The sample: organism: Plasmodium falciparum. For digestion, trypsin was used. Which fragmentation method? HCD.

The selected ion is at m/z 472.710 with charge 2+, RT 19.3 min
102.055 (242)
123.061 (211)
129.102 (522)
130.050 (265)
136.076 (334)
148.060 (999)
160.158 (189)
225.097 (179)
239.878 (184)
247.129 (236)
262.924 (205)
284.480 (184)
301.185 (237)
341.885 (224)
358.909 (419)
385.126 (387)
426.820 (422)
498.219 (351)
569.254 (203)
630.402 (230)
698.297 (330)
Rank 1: SHC[+57.0215]IAEVE [50%]; alternatively SHC[+57.0215]LAEVE [50%]
Leucine and isoleucine cannot be told apart here.
Annotated peaks for the first candidate:
102.055 → imm(E)
130.050 → y1-H2O
148.060 → y1
225.097 → b2
247.129 → y2
385.126 → b3
498.219 → b4
569.254 → b5
698.297 → b6